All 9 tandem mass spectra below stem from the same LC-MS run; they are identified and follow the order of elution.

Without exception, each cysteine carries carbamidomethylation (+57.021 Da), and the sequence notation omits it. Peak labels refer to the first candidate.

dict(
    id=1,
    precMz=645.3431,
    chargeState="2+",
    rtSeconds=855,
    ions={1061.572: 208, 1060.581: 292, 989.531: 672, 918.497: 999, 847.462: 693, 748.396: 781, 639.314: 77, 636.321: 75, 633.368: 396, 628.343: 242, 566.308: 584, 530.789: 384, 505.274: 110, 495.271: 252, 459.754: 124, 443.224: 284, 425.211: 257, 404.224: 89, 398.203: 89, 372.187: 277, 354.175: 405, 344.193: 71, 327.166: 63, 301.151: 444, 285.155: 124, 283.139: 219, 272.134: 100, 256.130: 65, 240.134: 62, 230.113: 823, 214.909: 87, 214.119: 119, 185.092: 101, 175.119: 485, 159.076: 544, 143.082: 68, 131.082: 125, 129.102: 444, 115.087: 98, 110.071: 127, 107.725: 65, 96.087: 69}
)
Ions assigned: internal AA-CO at 115.087, a2 at 131.082, internal AA at 143.082, b2 at 159.076, y1 at 175.119, internal AAA at 214.119, b3 at 230.113, b4-H2O at 283.139, internal AAAA at 285.155, b4 at 301.151, a5 at 344.193, b5-H2O at 354.175, b5 at 372.187, y4 at 404.224, b6-H2O at 425.211, b6 at 443.224, y9++ at 459.754, y10++ at 495.271, y5 at 505.274, y11++ at 530.789, y12++ at 566.308, y6 at 633.368, b8-H2O at 639.314, y7 at 748.396, y8 at 847.462, y9 at 918.497, y10 at 989.531, y11 at 1060.581
Match: SAAAAAVDKTGATR - 99%
Molecular formula: C52H92N18O20
Theoretical neutral mass: 1288.6735 Da
Explained intensity: 84%

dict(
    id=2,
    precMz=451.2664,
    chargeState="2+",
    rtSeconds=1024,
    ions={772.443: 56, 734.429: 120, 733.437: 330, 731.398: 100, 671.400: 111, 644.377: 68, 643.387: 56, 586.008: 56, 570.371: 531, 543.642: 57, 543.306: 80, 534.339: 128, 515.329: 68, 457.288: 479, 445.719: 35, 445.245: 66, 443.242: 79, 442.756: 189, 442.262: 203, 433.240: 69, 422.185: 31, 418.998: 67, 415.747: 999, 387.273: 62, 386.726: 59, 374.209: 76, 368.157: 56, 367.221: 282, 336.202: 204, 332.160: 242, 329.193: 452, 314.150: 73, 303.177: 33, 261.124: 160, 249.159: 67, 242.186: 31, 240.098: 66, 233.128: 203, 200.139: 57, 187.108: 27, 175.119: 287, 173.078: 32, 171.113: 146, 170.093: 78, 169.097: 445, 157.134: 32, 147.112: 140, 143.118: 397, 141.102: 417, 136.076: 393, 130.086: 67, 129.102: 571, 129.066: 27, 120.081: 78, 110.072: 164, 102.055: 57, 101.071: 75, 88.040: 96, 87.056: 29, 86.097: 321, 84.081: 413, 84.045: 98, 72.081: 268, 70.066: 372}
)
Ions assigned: imm. P at 70.066, imm. K-NH3 at 84.081, imm. L/I at 86.097, imm. Y at 136.076, a2 at 141.102, b2 at 169.097, y1 at 175.119, internal PY-CO at 233.128, internal LK at 242.186, internal PY at 261.124, b3-H2O at 314.150, y3 at 329.193, b3 at 332.160, y6++ at 367.221, internal PYL at 374.209, y7++ at 415.747, precursor-H2O++ at 442.262, precursor-NH3++ at 442.756, b4 at 445.245, y4 at 457.288, y5 at 570.371, y6 at 733.437
Match: APYLKPGR - 99%
Molecular formula: C42H68N12O10
Theoretical neutral mass: 900.5181 Da
Explained intensity: 63%
Source protein: Chitin-binding type-2 domain-containing protein (100123586, A0A7M7G9E5)
Organism: Nasonia vitripennis

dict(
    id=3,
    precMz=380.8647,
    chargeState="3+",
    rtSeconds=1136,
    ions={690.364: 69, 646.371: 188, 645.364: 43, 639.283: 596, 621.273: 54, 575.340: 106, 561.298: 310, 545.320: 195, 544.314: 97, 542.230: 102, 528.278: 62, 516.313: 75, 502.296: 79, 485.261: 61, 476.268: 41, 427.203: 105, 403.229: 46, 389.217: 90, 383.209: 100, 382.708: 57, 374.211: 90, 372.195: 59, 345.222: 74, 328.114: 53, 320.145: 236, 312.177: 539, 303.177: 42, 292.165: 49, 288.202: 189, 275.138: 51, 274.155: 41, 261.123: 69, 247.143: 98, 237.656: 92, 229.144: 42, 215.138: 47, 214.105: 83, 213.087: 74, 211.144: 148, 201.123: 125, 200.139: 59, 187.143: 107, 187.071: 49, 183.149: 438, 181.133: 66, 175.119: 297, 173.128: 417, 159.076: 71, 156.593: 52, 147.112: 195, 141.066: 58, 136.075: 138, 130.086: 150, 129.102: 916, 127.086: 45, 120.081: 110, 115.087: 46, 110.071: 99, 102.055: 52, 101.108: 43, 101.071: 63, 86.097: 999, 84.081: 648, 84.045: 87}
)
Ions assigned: imm. K-NH3 at 84.081, imm. L/I at 86.097, a1 at 101.108, imm. H at 110.071, imm. Y at 136.075, y2++ at 156.593, y1 at 175.119, y3++ at 214.105, b2-H2O at 274.155, b2-NH3 at 275.138, b2 at 292.165, y2 at 312.177, y5++ at 320.145, internal PDD at 328.114, b3-NH3 at 372.195, b3 at 389.217, y3 at 427.203, b4 at 502.296, y4 at 542.230, y5-H2O at 621.273, y5 at 639.283
Match: KYPIPDDHR - 99%
Molecular formula: C51H77N15O15
Theoretical neutral mass: 1139.5724 Da
Explained intensity: 45%
Source protein: Bee-milk protein (100120303, A0A7M6UD16)
Organism: Nasonia vitripennis

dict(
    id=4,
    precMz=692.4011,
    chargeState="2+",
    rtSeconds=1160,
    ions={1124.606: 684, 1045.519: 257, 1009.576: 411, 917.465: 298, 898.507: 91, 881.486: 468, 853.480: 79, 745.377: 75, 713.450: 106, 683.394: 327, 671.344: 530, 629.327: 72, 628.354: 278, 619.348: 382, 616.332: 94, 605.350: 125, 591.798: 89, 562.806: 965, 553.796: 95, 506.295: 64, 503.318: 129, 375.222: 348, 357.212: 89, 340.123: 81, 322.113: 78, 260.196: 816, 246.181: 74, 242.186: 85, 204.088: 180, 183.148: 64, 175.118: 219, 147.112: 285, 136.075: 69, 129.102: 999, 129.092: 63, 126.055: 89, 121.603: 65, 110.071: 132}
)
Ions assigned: y1-H2O at 129.102, y1 at 147.112, y2-H2O at 242.186, y2 at 260.196, y3-H2O at 357.212, y3 at 375.222, y4 at 503.318, b10-H2O++ at 553.796, b10++ at 562.806, b11++ at 619.348, b6 at 671.344, precursor-H2O++ at 683.394, y6 at 713.450, b8 at 881.486, b9 at 1009.576, b10 at 1124.606
Match: LRSQGEPIKDLK - 90%
Molecular formula: C60H106N18O19
Theoretical neutral mass: 1382.7882 Da
Explained intensity: 72%

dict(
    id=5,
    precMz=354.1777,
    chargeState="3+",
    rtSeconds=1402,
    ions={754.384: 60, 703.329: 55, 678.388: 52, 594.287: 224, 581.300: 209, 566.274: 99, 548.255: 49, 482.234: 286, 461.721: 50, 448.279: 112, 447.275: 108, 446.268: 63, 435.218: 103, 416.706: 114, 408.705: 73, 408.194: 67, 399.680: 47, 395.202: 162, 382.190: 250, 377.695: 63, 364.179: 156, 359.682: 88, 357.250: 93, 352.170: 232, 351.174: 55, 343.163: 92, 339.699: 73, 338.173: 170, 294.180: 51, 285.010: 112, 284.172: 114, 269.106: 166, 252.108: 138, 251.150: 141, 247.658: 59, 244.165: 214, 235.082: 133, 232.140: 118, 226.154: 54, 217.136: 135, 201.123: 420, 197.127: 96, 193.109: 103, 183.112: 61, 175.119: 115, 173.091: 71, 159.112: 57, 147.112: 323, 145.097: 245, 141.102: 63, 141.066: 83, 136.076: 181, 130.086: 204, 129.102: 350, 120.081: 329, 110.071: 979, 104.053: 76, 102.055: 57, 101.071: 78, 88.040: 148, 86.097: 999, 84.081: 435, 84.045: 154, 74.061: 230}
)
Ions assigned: imm. L/I at 86.097, a1 at 88.040, imm. H at 110.071, imm. Y at 136.076, y1 at 175.119, a2 at 201.123, y2 at 232.140, b3 at 343.163, y6-NH3++ at 351.174, y6++ at 359.682, y3 at 395.202, y7-NH3++ at 408.194, y7++ at 416.706, y4 at 482.234, y5 at 581.300
Match: DLNHVSYGR - 99%
Molecular formula: C45H69N15O15
Theoretical neutral mass: 1059.5098 Da
Explained intensity: 38%
Source protein: glutamate dehydrogenase [NAD(P)(+)] (100123602, A0A7M7GH58)
Organism: Nasonia vitripennis
Looks chimeric with: HMLPSHLPK, charge 3, m/z 353.86; its peaks: y1 at 147.112, y2 at 244.165, b2 at 269.106, y3 at 357.250, b3 at 382.190, b5 at 566.274, y6 at 678.388, b6 at 703.329

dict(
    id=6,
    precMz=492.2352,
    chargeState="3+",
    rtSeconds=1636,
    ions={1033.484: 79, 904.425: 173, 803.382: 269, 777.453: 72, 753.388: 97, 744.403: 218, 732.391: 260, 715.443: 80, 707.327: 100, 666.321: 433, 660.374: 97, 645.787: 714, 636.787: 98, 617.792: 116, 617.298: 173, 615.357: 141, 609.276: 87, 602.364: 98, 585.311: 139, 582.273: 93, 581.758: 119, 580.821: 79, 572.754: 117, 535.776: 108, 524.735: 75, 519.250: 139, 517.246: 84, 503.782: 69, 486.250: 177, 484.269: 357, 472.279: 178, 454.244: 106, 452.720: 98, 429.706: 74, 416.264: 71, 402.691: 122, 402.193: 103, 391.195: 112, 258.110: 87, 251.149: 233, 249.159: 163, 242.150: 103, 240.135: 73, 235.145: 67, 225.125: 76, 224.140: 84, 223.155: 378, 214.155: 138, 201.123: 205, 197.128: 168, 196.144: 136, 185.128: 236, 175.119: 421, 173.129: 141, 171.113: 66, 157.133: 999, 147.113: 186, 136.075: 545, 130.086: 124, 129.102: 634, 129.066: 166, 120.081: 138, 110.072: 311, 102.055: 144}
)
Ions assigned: imm. E at 102.055, imm. H at 110.072, imm. F at 120.081, internal GA at 129.066, a2 at 157.133, internal LG at 171.113, y1 at 175.119, b2 at 185.128, a3 at 214.155, b3-H2O at 224.140, b3 at 242.150, internal GAE at 258.110, y3 at 391.195, y6++ at 402.193, y7++ at 452.720, y8++ at 517.246, y4 at 519.250, y9-H2O++ at 572.754, y9++ at 581.758, y11-H2O++ at 636.787, y11++ at 645.787, y5 at 666.321, y6 at 803.382, y7 at 904.425, y8 at 1033.484
Match: ALGAEETHFQSER - 99%
Molecular formula: C62H95N19O23
Theoretical neutral mass: 1473.6848 Da
Explained intensity: 46%
Source protein: Sorting nexin (100117499, A0A7M7G3E6)
Organism: Nasonia vitripennis

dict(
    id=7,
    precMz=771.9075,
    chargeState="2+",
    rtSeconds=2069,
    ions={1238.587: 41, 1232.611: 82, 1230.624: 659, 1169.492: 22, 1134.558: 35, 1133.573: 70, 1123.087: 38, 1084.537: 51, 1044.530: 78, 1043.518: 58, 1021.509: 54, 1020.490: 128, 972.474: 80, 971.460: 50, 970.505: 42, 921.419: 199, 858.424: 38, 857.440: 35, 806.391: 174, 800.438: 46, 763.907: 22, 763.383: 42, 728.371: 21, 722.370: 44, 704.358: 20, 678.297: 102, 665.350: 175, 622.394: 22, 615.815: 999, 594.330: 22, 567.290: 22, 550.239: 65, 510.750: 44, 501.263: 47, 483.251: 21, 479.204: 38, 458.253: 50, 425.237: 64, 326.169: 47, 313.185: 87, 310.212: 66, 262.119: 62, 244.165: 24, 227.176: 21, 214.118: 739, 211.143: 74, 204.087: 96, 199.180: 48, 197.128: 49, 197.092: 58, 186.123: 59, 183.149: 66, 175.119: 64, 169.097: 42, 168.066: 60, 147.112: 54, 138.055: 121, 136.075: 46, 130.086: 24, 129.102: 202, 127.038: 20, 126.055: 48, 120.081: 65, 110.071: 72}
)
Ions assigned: y1 at 175.119, internal PL-CO at 183.149, a2 at 186.123, b2-NH3 at 197.092, internal VP at 197.128, internal PL at 211.143, b2 at 214.118, internal VPL at 310.212, b3 at 313.185, internal PLVD at 425.237, y4 at 479.204, y9++ at 510.750, y5 at 550.239, y10++ at 567.290, y11++ at 615.815, b6 at 622.394, y12++ at 665.350, y6 at 678.297, y13++ at 722.370, y7 at 806.391, y8 at 921.419, y9 at 1020.490, y10 at 1133.573, y11 at 1230.624
Match: VNVPLVDKQACGSR - 99%
Molecular formula: C64H111N21O21S
Theoretical neutral mass: 1541.7984 Da
Explained intensity: 67%
Source protein: CLIP domain-containing serine protease (100114471, A0A7M6UD36)
Organism: Nasonia vitripennis

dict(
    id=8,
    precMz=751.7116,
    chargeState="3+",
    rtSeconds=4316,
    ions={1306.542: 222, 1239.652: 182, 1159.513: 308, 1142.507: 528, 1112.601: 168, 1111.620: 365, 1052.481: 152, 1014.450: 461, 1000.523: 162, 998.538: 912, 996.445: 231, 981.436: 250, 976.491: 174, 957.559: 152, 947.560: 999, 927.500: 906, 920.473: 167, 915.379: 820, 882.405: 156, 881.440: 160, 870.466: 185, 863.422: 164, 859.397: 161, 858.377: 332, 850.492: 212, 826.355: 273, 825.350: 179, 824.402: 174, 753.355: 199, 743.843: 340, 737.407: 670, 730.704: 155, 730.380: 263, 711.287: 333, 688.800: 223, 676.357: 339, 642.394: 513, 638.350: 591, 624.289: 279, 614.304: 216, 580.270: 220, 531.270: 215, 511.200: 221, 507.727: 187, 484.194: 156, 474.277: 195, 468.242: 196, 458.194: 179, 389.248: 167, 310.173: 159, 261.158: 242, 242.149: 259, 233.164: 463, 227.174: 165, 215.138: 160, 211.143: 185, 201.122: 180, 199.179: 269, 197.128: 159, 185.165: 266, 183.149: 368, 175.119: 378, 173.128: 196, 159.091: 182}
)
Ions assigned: y1 at 175.119, internal IAG at 242.149, y3 at 389.248, b8++ at 458.194, b9++ at 507.727, y6 at 642.394, b6 at 711.287, y8 at 870.466, b8 at 915.379, y9 at 927.500, b9-H2O at 996.445, y10 at 998.538, b9 at 1014.450, y11 at 1111.620, b10 at 1142.507
Match: HESEDLFGVQIAGNNPGVLTR - 99%
Molecular formula: C97H153N29O33
Theoretical neutral mass: 2252.1186 Da
Explained intensity: 34%
Source protein: tRNA-dihydrouridine(47) synthase [NAD(P)(+)] (A0A7M7Q619)
Organism: Nasonia vitripennis

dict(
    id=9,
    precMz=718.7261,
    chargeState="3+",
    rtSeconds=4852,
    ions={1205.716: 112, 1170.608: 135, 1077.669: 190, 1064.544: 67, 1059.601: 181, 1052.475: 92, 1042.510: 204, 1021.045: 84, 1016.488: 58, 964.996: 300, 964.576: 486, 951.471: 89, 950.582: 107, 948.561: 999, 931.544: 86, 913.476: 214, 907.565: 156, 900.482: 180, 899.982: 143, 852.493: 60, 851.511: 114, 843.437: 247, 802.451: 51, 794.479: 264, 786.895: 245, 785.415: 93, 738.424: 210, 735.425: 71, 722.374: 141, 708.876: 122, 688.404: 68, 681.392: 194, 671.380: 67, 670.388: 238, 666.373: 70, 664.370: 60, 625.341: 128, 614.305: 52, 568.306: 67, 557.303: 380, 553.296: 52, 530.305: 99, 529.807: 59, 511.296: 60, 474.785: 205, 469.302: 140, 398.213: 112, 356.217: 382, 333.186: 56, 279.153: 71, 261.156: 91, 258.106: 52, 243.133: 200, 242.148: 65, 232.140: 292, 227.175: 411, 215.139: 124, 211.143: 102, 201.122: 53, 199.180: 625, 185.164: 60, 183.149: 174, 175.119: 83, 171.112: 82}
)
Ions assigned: y1 at 175.119, a2 at 199.180, b2 at 227.175, y2 at 232.140, internal EGA at 258.106, y5++ at 279.153, b3 at 356.217, b4 at 469.302, y5 at 557.303, y6 at 670.388, y14++ at 722.374, y7 at 785.415, y15++ at 786.895, y16++ at 843.437, y17++ at 899.982, y17++ 13C at 900.482, y9 at 913.476, y19++ at 1021.045, y10 at 1042.510, y11 at 1170.608
Match: ILELIESSVKEGADLPLDGR - 99%
Molecular formula: C94H160N24O33
Theoretical neutral mass: 2153.1580 Da
Explained intensity: 42%
Looks chimeric with: KPDVQLLLGLQPLLNLHNK, charge 3, m/z 718.43; its peaks: y2 at 261.156, y3 at 398.213, y4 at 511.296, b5 at 568.306, y5 at 625.341, b6 at 681.392, y6 at 738.424, b7 at 794.479, y7 at 851.511, b8 at 907.565, y8 at 948.561, b9 at 964.576, b10 at 1077.669, b11 at 1205.716

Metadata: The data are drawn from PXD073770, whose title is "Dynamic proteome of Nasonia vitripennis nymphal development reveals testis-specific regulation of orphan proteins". Origin (species): Nasonia vitripennis. The proteins underwent trypsin digestion. Note that the instrument was Q Exactive HF.